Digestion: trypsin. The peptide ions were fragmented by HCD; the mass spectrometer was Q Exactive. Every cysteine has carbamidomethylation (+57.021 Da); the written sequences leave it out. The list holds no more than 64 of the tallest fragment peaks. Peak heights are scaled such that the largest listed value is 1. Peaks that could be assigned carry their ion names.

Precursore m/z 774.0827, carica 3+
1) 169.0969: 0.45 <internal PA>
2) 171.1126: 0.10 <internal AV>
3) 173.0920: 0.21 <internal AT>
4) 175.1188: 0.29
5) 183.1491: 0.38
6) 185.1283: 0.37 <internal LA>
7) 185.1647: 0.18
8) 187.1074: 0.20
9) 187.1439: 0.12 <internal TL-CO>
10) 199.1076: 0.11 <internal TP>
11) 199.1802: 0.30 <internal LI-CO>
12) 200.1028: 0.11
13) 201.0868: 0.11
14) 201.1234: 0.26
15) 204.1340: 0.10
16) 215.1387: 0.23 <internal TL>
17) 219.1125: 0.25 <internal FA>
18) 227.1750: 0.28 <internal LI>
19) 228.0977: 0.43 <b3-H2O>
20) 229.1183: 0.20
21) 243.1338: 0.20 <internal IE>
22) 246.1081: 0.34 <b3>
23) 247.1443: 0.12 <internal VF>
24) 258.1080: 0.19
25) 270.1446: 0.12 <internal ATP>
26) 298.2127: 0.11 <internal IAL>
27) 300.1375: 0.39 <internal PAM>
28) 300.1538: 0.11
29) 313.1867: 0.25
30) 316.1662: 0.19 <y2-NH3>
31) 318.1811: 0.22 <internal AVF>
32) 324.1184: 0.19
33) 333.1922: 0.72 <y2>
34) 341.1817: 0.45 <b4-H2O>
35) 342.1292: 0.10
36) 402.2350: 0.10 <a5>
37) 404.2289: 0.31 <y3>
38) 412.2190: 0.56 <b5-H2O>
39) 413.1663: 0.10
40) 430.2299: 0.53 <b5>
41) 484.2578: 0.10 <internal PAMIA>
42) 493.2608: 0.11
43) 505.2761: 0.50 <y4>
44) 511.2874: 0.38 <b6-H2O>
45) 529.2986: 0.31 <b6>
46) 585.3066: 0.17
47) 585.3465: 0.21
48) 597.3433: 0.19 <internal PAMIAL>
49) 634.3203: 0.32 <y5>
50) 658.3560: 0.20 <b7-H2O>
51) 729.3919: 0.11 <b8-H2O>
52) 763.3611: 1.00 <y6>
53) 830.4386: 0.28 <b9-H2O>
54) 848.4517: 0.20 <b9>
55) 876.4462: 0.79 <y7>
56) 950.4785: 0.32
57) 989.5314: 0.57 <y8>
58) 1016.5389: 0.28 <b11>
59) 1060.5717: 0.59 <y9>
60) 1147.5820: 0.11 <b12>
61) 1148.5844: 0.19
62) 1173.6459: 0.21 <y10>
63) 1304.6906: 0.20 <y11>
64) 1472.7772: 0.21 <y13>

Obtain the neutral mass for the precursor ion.
2319.226 Da, obtained as 3 × (m/z − 1.00728).

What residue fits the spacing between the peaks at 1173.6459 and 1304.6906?
The observed gap, 131.0447, agrees with the residue mass of methionine (M), 131.0405.

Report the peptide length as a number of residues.
The peptide has 22 residues.

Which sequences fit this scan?
SGTLAVFATPAMIALIEETAWK - 0.99

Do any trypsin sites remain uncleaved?
Zero.